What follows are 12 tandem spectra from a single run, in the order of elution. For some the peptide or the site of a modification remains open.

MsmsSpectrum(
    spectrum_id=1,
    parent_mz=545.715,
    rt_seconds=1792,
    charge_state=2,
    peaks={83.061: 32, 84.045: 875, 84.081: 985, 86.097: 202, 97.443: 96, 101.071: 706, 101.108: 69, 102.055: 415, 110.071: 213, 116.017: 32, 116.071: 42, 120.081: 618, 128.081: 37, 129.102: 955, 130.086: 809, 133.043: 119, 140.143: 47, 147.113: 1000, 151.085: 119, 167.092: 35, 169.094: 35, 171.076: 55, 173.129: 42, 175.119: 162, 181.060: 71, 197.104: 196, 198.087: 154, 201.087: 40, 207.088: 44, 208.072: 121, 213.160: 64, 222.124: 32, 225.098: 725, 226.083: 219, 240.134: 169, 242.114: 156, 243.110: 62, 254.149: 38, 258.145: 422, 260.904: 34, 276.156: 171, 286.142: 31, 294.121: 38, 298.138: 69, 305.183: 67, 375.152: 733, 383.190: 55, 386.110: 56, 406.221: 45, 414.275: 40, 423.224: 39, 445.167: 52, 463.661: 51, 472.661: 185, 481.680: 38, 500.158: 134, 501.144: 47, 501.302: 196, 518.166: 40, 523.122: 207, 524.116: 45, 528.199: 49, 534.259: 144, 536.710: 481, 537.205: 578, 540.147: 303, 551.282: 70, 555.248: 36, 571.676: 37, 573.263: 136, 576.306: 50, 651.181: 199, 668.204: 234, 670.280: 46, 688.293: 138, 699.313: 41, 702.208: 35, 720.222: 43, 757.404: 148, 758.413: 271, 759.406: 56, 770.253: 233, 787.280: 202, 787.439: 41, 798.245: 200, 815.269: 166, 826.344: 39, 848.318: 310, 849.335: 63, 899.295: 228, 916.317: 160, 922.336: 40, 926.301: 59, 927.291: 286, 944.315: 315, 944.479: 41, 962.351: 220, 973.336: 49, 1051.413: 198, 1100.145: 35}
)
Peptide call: QNC(cam)DQFEK, carrying a sodium ion in place of a proton (+21.982 Da) at an undetermined site 90%
Annotation: Imm-E-H2O at 84.05, Imm-K-NH3 at 84.08, a1+ at 101.07, Imm-K at 101.11, Imm-E at 102.06, Imm-F at 120.08, y1-H2O+ at 129.10, y1-NH3+ at 130.09, Imm-C(cam) at 133.04, y1+ at 147.11, b2-H2O+ at 225.10, b2-NH3+ at 226.08, b2+ at 243.11, y2-H2O+ at 258.15, y2+ at 276.16, a3+ at 375.15, b3-NH3+ at 386.11, y3+ at 423.22, y7++ at 481.68, b4-NH3+ at 523.12, y4-NH3+ at 534.26, p-H2O++ at 536.71, p-NH3++ at 537.21, b4+ at 540.15, y4+ at 551.28, b5-NH3+ at 651.18, b5+ at 668.20, y5-H2O+ at 670.28, y5+ at 688.29, a6+ at 787.28, b6-NH3+ at 798.25, b6+ at 815.27, y6+ at 848.32, a7+ at 916.32, b7-H2O+ at 926.30, b7-NH3+ at 927.29, b7+ at 944.32, y7+ at 962.35

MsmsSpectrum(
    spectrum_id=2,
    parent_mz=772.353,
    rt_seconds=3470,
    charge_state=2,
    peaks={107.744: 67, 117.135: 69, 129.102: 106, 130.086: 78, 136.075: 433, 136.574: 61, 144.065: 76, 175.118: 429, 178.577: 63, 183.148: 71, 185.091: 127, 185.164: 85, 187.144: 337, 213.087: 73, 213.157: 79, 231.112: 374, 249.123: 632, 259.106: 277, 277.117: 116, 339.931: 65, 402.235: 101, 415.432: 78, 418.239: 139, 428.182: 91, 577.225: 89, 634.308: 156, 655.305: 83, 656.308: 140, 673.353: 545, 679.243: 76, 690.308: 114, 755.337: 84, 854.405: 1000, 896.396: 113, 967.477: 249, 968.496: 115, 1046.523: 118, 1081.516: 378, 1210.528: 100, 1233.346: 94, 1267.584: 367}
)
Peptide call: (ac)-AYGENIGYSEKDR 75%
Annotation: Imm-Y at 136.08, y1+ at 175.12, a2+ at 249.12, b2-H2O+ at 259.11, b2+ at 277.12, y3+ at 418.24, b5+ at 577.23, y5+ at 634.31, b6+ at 690.31, y7+ at 854.41, y8+ at 967.48, y9+ at 1081.52, y11+ at 1267.58

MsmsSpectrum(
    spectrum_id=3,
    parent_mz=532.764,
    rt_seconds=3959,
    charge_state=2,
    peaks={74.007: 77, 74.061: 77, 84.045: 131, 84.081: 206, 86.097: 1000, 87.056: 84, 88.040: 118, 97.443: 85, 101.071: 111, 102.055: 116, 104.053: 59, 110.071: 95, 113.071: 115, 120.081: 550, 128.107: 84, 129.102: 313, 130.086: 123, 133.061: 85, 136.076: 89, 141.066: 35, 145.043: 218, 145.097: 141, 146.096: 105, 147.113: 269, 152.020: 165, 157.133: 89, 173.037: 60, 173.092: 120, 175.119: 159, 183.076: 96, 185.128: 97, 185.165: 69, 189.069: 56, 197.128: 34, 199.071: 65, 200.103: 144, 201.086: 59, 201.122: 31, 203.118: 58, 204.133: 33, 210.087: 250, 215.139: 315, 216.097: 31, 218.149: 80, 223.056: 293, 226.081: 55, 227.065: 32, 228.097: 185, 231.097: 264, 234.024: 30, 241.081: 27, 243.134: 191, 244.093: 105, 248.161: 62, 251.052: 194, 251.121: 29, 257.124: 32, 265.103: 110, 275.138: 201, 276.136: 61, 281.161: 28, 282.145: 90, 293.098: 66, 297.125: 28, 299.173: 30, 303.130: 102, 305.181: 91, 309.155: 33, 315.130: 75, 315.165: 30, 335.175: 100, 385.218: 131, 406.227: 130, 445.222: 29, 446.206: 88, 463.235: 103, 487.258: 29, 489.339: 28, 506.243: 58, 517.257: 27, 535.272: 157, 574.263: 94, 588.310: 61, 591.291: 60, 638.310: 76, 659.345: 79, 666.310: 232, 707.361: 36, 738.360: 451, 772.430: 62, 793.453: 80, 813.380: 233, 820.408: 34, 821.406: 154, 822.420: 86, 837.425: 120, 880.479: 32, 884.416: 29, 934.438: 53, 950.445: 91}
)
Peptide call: (+26)-NSVFQQGMK 85%
Annotation: Imm-Q-NH3 at 84.05, Imm-K-NH3 at 84.08, Imm-N at 87.06, Imm-Q at 101.07, Imm-M at 104.05, a1+ at 113.07, Imm-F at 120.08, y1-H2O+ at 129.10, y1-NH3+ at 130.09, b1+ at 141.07, y1+ at 147.11, a2+ at 200.10, b2-H2O+ at 210.09, b2+ at 228.10, a3+ at 299.17, b3-H2O+ at 309.16, y3+ at 335.18, y4-H2O+ at 445.22, y4-NH3+ at 446.21, y4+ at 463.24, y5-NH3+ at 574.26, y5+ at 591.29, y6+ at 738.36, y7-NH3+ at 820.41, y7+ at 837.43

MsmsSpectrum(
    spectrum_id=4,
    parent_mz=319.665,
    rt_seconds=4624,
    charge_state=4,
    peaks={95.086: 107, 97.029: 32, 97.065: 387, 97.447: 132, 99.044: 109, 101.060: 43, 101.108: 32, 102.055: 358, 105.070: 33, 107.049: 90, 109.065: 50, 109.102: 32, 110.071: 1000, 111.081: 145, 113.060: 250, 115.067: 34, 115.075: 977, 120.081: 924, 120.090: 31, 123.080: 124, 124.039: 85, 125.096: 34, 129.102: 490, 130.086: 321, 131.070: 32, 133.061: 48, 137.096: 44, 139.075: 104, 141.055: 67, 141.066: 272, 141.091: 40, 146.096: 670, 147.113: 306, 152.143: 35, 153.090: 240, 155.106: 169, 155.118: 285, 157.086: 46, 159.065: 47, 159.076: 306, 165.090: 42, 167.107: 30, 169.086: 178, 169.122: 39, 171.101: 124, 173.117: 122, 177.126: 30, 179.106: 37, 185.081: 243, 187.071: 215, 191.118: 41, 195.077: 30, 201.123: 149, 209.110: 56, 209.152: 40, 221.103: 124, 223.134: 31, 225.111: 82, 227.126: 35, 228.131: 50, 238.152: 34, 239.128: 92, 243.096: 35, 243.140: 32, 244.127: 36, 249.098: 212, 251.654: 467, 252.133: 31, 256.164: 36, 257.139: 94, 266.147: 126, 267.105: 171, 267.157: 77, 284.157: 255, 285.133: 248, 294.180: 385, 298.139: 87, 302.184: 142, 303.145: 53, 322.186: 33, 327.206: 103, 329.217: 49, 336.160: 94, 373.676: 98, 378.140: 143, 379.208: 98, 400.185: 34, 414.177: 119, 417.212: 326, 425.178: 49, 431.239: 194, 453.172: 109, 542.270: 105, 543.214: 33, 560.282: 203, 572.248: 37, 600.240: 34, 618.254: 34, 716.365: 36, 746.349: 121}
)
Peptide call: (+26)-FKDLGEEHFK 85%
Annotation: Imm-K at 101.11, Imm-E at 102.06, Imm-H at 110.07, Imm-F at 120.08, y1-H2O+ at 129.10, y1-NH3+ at 130.09, a1+ at 146.10, y1+ at 147.11, b3++ at 209.11, b4-NH3++ at 257.14, y2+ at 294.18, b2+ at 302.18, y5-H2O++ at 336.16, y6++ at 373.68, b3-NH3+ at 400.19, internal EHF at 414.18, b3+ at 417.21, y3+ at 431.24, internal GEEH at 453.17, y4-H2O+ at 542.27, y4+ at 560.28, b6+ at 716.37, y6+ at 746.35

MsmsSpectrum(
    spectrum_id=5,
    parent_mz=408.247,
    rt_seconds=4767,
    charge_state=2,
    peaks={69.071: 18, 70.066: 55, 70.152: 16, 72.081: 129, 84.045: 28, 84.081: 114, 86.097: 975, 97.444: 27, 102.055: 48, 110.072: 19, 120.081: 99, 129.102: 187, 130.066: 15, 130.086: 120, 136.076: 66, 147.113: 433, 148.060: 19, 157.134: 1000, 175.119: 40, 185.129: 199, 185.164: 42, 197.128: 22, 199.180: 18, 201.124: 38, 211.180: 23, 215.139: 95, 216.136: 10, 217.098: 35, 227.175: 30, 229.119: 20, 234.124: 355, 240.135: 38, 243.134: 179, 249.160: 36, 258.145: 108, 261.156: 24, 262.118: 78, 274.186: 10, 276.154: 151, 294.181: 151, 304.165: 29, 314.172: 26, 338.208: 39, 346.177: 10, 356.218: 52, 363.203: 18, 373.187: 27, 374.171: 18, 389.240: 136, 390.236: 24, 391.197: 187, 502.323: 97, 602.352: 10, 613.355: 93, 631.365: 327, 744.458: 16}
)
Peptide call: AIELLEK 90%
Annotation: Imm-E-H2O at 84.05, Imm-K-NH3 at 84.08, Imm-L/I at 86.10, Imm-E at 102.06, y1-H2O+ at 129.10, y1-NH3+ at 130.09, y1+ at 147.11, a2+ at 157.13, b2+ at 185.13, internal LL-CO at 199.18, internal IE-CO at 215.14, internal LL at 227.18, internal IE at 243.13, y2-H2O+ at 258.15, y2+ at 276.15, b3+ at 314.17, internal IEL-H2O at 338.21, internal IEL at 356.22, y3+ at 389.24, y4+ at 502.32, y5-H2O+ at 613.36, y5+ at 631.37, y6+ at 744.46

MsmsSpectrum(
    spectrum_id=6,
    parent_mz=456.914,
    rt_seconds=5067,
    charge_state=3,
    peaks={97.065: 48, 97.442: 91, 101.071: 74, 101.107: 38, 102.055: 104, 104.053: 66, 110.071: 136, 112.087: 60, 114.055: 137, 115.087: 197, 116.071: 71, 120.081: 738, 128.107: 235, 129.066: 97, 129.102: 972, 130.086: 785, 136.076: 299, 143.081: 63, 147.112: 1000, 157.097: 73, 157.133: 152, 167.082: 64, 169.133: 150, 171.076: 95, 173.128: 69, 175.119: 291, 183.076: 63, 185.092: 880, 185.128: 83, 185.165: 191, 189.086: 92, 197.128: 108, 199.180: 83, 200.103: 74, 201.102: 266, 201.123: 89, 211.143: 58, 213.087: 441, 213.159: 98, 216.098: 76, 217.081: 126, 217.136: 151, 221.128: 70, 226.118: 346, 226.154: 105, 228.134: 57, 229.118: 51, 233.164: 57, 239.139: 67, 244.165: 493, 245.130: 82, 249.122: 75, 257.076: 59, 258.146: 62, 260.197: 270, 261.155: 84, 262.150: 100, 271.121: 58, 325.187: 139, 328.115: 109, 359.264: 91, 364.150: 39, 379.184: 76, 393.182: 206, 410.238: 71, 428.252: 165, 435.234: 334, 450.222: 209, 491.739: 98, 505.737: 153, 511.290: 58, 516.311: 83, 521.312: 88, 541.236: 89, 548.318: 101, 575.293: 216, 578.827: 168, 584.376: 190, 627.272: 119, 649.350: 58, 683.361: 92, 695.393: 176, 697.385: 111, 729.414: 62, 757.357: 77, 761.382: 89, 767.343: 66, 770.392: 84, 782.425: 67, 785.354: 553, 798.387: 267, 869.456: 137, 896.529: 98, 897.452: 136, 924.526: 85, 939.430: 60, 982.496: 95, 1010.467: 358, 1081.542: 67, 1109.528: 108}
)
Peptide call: (+26)-ADDGRPFPQVIK 55%
Annotation: Imm-Q at 101.07, Imm-K at 101.11, Imm-R-NH3 at 112.09, Imm-F at 120.08, y1-H2O+ at 129.10, y1-NH3+ at 130.09, y1+ at 147.11, a2+ at 185.09, internal VI-CO at 185.17, b2+ at 213.09, internal VI at 213.16, internal PQ at 226.12, internal QV at 228.13, y4++ at 244.17, internal PF at 245.13, y2+ at 260.20, b5++ at 271.12, internal PQV at 325.19, b3+ at 328.12, y3+ at 359.26, b7++ at 393.18, b9++ at 505.74, y9++ at 521.31, b5+ at 541.24, y10++ at 578.83, y5+ at 584.38, a7+ at 757.36, b7-H2O+ at 767.34, b7+ at 785.35, b9+ at 1010.47, a10+ at 1081.54, b10+ at 1109.53

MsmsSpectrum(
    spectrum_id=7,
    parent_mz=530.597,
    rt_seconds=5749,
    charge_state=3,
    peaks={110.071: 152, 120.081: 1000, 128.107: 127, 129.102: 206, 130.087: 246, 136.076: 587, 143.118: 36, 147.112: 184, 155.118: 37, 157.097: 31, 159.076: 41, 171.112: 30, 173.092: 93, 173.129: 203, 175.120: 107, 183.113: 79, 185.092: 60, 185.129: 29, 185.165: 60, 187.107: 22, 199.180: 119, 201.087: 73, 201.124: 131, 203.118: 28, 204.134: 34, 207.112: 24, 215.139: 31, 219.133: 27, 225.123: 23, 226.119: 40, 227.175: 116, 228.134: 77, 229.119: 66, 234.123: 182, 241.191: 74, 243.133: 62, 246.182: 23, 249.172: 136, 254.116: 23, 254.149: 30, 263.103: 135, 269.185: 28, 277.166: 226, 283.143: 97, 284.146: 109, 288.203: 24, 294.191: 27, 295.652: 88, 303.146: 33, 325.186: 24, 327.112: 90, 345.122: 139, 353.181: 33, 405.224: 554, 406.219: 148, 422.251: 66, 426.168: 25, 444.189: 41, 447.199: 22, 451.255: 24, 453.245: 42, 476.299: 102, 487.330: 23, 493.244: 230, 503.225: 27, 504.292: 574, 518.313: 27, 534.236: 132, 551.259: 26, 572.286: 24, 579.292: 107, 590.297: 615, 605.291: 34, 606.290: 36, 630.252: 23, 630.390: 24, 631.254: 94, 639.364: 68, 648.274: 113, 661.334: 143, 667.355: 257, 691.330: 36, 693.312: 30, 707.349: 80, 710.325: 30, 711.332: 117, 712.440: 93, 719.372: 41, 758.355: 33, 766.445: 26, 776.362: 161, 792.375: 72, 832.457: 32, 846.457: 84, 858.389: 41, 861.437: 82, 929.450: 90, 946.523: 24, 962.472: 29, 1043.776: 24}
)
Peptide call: (+26)-LHQVYFDAPSC(cam)VK 90%
Annotation: Imm-H at 110.07, Imm-F at 120.08, y1-H2O+ at 129.10, y1-NH3+ at 130.09, Imm-Y at 136.08, y1+ at 147.11, internal PS-CO at 157.10, internal PS at 185.09, b3++ at 203.12, internal QV at 228.13, y2+ at 246.18, a2+ at 249.17, internal FD at 263.10, b2+ at 277.17, y5++ at 295.65, internal PSC(cam)-H2O at 327.11, internal PSC(cam) at 345.12, b3+ at 405.22, internal YFD at 426.17, internal PSC(cam)V at 444.19, a4+ at 476.30, y4+ at 493.24, b4+ at 504.29, y5-H2O+ at 572.29, y5+ at 590.30, a5+ at 639.36, y6+ at 661.33, b5+ at 667.36, y7-H2O+ at 758.36, y7+ at 776.36, b7+ at 929.45

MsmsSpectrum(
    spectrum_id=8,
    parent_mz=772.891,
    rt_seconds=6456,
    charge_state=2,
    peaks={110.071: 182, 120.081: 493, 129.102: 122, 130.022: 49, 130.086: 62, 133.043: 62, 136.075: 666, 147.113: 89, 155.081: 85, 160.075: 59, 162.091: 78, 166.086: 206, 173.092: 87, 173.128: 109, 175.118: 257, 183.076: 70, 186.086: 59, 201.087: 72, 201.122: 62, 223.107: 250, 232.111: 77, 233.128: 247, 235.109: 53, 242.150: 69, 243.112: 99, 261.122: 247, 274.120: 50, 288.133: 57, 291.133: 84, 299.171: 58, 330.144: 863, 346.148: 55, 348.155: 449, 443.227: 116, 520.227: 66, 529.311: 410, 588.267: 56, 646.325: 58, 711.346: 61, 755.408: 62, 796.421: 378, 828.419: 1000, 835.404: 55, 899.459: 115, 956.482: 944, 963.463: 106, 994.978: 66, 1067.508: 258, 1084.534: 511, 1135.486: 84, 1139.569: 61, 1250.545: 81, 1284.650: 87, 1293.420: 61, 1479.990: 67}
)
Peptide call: (ac)-AFSIQGAPSDSGPLR 85%
Annotation: Imm-F at 120.08, internal GP at 155.08, internal SI-CO at 173.13, y1+ at 175.12, internal QG at 186.09, internal SI at 201.12, a2+ at 233.13, internal FS at 235.11, internal IQ at 242.15, b2-H2O+ at 243.11, b2+ at 261.12, internal IQG at 299.17, b3-H2O+ at 330.14, b3+ at 348.16, b4-H2O+ at 443.23, y5+ at 529.31, b6+ at 646.33, y8+ at 828.42, y9+ at 899.46, y10+ at 956.48, y11-NH3+ at 1067.51, y11+ at 1084.53, y13+ at 1284.65

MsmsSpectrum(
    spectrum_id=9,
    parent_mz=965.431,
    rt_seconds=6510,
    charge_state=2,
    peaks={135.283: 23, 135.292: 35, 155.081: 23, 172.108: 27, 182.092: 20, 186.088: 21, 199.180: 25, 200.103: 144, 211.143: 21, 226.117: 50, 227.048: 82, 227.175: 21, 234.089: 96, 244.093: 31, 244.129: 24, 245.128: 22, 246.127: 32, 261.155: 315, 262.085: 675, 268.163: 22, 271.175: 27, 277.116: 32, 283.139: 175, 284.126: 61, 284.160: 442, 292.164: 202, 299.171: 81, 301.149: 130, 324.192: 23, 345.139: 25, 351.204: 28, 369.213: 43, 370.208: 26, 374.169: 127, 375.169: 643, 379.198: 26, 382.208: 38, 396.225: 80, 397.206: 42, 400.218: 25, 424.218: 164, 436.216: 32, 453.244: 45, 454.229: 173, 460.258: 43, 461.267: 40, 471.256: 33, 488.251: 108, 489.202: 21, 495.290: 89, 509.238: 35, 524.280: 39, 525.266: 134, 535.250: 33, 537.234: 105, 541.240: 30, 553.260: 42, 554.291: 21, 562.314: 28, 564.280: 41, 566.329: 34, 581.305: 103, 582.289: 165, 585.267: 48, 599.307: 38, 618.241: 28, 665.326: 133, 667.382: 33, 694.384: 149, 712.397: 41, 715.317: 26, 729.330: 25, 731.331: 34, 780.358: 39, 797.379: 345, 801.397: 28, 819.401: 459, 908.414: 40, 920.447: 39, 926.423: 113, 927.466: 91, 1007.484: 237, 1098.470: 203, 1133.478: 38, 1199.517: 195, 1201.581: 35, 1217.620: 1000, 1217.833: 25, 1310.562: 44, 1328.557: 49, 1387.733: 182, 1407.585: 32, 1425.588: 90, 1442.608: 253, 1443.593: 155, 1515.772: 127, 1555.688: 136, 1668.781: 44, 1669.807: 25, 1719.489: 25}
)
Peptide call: TC(cam)LLNETGDEPFQ(deam)YKN 99%
Annotation: a2+ at 234.09, y2-NH3+ at 244.13, y2+ at 261.16, b2+ at 262.09, internal NET at 345.14, internal EPF at 374.17, b3+ at 375.17, y3+ at 424.22, a4+ at 460.26, b4+ at 488.25, y4-H2O+ at 535.25, internal PFQ(deam)Y at 537.23, y4+ at 553.26, b5-NH3+ at 585.27, internal PFQ(deam)YK at 665.33, b6+ at 731.33, y6-NH3+ at 780.36, y6+ at 797.38, y7-H2O+ at 908.41, y7+ at 926.42, y9+ at 1098.47, b10+ at 1133.48, y10+ at 1199.52, y11+ at 1328.56, y12-NH3+ at 1425.59, y12+ at 1442.61, y13+ at 1555.69, y14+ at 1668.78

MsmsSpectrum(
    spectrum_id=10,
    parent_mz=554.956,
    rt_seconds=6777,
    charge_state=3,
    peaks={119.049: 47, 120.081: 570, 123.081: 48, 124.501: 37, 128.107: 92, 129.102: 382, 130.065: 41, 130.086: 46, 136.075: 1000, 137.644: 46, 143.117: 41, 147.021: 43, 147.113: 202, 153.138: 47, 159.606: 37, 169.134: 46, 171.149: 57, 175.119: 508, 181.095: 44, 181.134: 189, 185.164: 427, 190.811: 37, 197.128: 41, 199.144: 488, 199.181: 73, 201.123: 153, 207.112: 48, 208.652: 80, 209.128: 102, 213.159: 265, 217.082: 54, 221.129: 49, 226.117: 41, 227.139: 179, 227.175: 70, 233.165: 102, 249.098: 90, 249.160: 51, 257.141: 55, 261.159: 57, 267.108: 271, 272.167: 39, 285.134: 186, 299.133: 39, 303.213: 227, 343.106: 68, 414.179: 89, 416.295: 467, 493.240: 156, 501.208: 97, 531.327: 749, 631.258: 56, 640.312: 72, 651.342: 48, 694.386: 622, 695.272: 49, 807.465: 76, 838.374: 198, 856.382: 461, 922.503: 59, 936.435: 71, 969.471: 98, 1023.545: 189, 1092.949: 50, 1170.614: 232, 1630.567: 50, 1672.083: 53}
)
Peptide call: (ac)-ALEHFTDLYDIKR 85%
Annotation: Imm-F at 120.08, Imm-Y at 136.08, y1+ at 175.12, a2+ at 199.14, y3++ at 208.65, b2-H2O+ at 209.13, internal TD at 217.08, b2+ at 227.14, internal EH-H2O at 249.10, internal HF-CO at 257.14, internal EH at 267.11, internal HF at 285.13, y2+ at 303.21, internal EHF at 414.18, y3+ at 416.30, b4+ at 493.24, internal HFTD at 501.21, y4+ at 531.33, b5+ at 640.31, y5+ at 694.39, y6+ at 807.47, b7-H2O+ at 838.37, b7+ at 856.38, y7+ at 922.50, b8+ at 969.47, y8+ at 1023.55, y9+ at 1170.61

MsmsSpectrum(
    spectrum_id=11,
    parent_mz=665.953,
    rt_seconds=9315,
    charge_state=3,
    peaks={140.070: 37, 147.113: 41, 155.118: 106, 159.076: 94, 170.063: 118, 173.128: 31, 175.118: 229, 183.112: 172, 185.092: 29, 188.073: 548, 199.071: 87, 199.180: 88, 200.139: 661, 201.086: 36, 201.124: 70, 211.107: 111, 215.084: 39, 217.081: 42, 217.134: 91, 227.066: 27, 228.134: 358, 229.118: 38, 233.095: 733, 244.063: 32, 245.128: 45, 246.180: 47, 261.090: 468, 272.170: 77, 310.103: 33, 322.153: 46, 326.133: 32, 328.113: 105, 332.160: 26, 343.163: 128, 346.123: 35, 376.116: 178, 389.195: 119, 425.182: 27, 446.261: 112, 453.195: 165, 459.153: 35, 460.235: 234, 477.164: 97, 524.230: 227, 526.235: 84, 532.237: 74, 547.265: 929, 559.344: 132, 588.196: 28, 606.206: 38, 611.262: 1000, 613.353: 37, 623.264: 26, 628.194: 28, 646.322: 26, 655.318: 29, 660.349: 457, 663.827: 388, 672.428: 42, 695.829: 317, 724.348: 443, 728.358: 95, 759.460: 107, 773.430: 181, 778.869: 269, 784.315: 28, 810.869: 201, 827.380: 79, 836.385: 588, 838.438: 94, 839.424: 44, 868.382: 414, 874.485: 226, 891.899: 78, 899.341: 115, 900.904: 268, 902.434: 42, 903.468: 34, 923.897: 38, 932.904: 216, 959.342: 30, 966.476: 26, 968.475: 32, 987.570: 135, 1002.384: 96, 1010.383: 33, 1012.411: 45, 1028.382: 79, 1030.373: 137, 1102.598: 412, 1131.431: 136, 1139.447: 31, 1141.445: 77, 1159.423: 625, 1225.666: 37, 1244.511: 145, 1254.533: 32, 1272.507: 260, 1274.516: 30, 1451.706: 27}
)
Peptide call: MEDTEPFSAELLSAMM(ox)R plus a sodium ion in place of a proton (+21.982 Da), site not determined 85%
Annotation: y1+ at 175.12, a2+ at 233.10, b2+ at 261.09, y2+ at 322.15, internal EDT-H2O at 328.11, internal PFS at 332.16, internal EDT at 346.12, b3+ at 376.12, y3-CH4SO+ at 389.20, y3+ at 453.20, b4-H2O+ at 459.15, y4-CH4SO+ at 460.24, b4+ at 477.16, y4+ at 524.23, internal PFSAE at 532.24, y5-CH4SO+ at 547.27, y5+ at 611.26, b5+ at 628.19, y6-CH4SO+ at 660.35, y6+ at 724.35, y7-CH4SO+ at 773.43, y14-CH4SO++ at 778.87, y14++ at 810.87, y15-CH4SO++ at 836.39, y15++ at 868.38, y16-CH4SO++ at 900.90, y16-H2O++ at 923.90, y16++ at 932.90, b8+ at 959.34, y8+ at 966.48, a9+ at 1002.38, b9+ at 1030.37, a10+ at 1131.43, b10+ at 1159.42, a11+ at 1244.51, b11+ at 1272.51

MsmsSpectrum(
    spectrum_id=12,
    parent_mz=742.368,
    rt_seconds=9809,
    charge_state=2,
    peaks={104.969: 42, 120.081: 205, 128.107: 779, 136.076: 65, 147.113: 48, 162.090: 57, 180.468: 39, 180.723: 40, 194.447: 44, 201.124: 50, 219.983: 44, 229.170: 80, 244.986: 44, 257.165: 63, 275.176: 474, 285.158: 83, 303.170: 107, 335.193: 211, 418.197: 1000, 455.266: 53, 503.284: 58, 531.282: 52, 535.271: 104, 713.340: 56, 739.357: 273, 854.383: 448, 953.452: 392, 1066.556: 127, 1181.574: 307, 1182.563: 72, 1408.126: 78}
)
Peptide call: (ac)-LFDLVDGFAESTK 85%
Annotation: Imm-F at 120.08, a1+ at 128.11, y1+ at 147.11, a2+ at 275.18, b2-H2O+ at 285.16, b2+ at 303.17, y3+ at 335.19, b3+ at 418.20, a4+ at 503.28, b4+ at 531.28, y5+ at 535.27, y7+ at 739.36, y8+ at 854.38, y9+ at 953.45, y10+ at 1066.56, y11+ at 1181.57

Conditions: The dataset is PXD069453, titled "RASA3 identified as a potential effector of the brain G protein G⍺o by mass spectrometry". Species sampled: Mus musculus. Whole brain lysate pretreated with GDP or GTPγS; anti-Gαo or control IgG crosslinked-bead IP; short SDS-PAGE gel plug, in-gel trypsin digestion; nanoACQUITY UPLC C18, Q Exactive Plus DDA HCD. The sample: material: whole brain lysate immunoprecipitate; treatment: anti-Gαo IP, GDP; dose: 100 µM nucleotide; extract: gel plug in-gel tryptic digest. Digestion: trypsin. MS/MS on Q Exactive Plus, fragmentation by HCD.